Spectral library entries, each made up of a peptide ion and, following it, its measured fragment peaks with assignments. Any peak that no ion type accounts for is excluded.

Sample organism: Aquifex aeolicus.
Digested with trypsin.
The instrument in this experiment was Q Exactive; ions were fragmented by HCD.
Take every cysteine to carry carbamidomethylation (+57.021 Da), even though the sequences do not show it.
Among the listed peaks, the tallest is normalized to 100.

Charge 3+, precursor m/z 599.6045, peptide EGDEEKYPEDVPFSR
506.273 <100.0%> y4
253.640 <41.0%> y4++
833.331 <34.9%> b7-H2O
946.459 <21.7%> y8
720.368 <18.6%> y6
342.130 <18.4%> PED internal
409.221 <17.0%> y3
175.119 <16.8%> y1
1174.454 <14.6%> b10-H2O
605.339 <13.5%> y5
1175.439 <8.0%> b10-NH3
542.173 <8.0%> b5-H2O
245.077 <6.8%> DE internal
851.335 <5.9%> b7
284.087 <5.9%> b3-H2O
505.195 <5.2%> YPED internal
473.736 <5.1%> y8++
262.150 <5.0%> y2
930.383 <4.8%> b8-H2O
245.124 <4.7%> y2-NH3
235.109 <4.4%> FS internal
Conf.: 99%

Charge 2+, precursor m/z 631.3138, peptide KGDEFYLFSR
1133.526 <100.0%> y9
685.366 <38.9%> y5
961.479 <35.5%> y7
832.435 <34.0%> y6
1076.507 <27.3%> y8
622.803 <26.2%> parent-NH3++
175.119 <17.2%> y1
522.304 <16.7%> y4
409.220 <13.8%> y3
301.150 <12.5%> b3
622.306 <8.6%> parent-H2O++
186.123 <8.1%> b2
262.150 <7.6%> y2
430.193 <5.5%> b4
853.399 <5.5%> b7
245.124 <5.4%> y2-NH3
577.264 <4.9%> b5
559.255 <4.5%> b5-H2O
712.329 <4.3%> a6
392.190 <4.2%> y3-NH3
549.267 <4.2%> a5
943.476 <4.0%> y7-H2O
158.092 <3.9%> y1-NH3
412.181 <3.9%> b4-H2O
284.124 <3.7%> b3-NH3
1116.498 <3.6%> y9-NH3
740.325 <3.5%> b6
1000.488 <3.4%> b8
413.165 <3.3%> b4-NH3
Conf.: 99%

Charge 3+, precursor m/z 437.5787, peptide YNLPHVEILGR
460.769 <100.0%> y8++
412.242 <91.6%> y7++
587.349 <81.5%> y5
686.418 <75.6%> y6
920.529 <51.4%> y8
200.140 <40.2%> NL-CO internal
565.819 <31.6%> y10-NH3++
235.119 <31.0%> PH internal
458.311 <30.2%> y4
823.481 <29.7%> y7
228.135 <27.4%> NL internal
278.115 <26.4%> b2
345.224 <25.8%> y3
175.119 <24.4%> y1
199.180 <23.4%> IL-CO internal
227.176 <16.5%> IL internal
Conf.: 99%

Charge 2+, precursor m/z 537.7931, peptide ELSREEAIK
815.389 <100.0%> b7
928.475 <91.5%> b8
900.483 <50.6%> a8
260.196 <48.0%> y2
528.789 <46.7%> parent-H2O++
744.352 <25.1%> b6
797.381 <21.5%> b7-H2O
726.343 <15.9%> b6-H2O
832.455 <15.5%> y7
215.139 <13.6%> a2
242.185 <8.1%> y2-H2O
331.234 <7.1%> y3
Conf.: 95%

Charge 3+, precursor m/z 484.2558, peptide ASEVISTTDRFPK
951.490 <100.0%> y8
532.790 <58.8%> y9++
476.248 <58.0%> y8++
201.124 <39.7%> IS internal
582.324 <35.1%> y10++
1064.573 <32.4%> y9
864.455 <30.7%> y7
159.076 <29.7%> b2
217.082 <28.5%> SE internal
270.108 <28.2%> b3-H2O
185.165 <25.5%> VI-CO internal
763.409 <23.8%> y6
229.118 <22.2%> EV internal
690.360 <22.0%> y12++
646.844 <20.2%> y11++
547.337 <19.6%> y4
316.149 <18.1%> SEV internal
189.087 <18.1%> ST internal
244.165 <17.8%> y2
183.112 <13.9%> IS-H2O internal
288.118 <12.8%> b3
637.843 <11.6%> y11-H2O++
662.363 <10.4%> y5
432.732 <9.7%> y7++
199.072 <9.6%> SE-H2O internal
213.161 <8.4%> VI internal
Conf.: 99%

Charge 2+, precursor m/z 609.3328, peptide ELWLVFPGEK
430.230 <100.0%> y4
159.092 <99.3%> immonium W
676.367 <57.8%> y6
577.297 <54.4%> y5
215.139 <54.2%> a2
789.450 <43.0%> y7
975.528 <32.8%> y8
411.202 <26.2%> b3-H2O
185.165 <21.0%> LV-CO internal
429.211 <17.8%> b3
243.133 <17.4%> b2
272.177 <15.6%> LW-CO internal
300.172 <15.1%> LW internal
479.756 <11.8%> y8-NH3++
559.289 <11.4%> y5-H2O
284.125 <10.2%> PGE internal
213.160 <10.0%> LV internal
524.287 <7.9%> b4-H2O
225.124 <5.5%> b2-H2O
Conf.: 99%